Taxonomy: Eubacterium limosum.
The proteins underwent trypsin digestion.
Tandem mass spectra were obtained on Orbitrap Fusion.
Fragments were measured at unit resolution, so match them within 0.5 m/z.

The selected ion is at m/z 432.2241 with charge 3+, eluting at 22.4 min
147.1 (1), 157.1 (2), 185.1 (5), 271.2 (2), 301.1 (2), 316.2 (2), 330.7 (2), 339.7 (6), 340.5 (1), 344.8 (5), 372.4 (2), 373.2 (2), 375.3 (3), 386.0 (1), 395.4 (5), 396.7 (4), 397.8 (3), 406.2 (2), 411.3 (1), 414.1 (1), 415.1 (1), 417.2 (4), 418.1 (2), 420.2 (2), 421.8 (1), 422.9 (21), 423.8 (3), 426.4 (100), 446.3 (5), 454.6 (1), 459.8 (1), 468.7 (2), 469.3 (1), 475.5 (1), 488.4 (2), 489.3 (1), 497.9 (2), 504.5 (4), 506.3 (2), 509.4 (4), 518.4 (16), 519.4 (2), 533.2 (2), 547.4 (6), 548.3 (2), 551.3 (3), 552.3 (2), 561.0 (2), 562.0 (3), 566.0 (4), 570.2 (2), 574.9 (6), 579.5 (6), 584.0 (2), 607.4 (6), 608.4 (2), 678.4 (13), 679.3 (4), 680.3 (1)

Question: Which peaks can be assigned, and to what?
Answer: {"301.1": "b2", "344.8": "b5²⁺", "395.4": "b6²⁺", "426.4": "precursor-H2O³⁺", "506.3": "y4", "518.4": "b8²⁺", "551.3": "b4", "574.9": "b9²⁺", "579.5": "y9²⁺", "607.4": "y5", "608.4": "y5 13C"}

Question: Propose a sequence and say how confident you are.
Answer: {"HYSYHTFVIK": "99%"}

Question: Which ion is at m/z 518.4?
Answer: The signal at m/z 518.4 is annotated b8²⁺: the first 8 residues (HYSYHTFV), charge 2+.

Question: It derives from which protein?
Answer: Zinc ribbon domain-containing protein (B2M23_02245, A0AAC9QRV3), residues 55 to 64; number of other genes with the same peptide: 1.

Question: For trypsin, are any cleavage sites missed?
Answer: Missed sites: 0.

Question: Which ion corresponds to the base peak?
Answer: Ion: precursor-H2O³⁺. m/z: 426.4. Corresponds to the whole peptide after loss of water.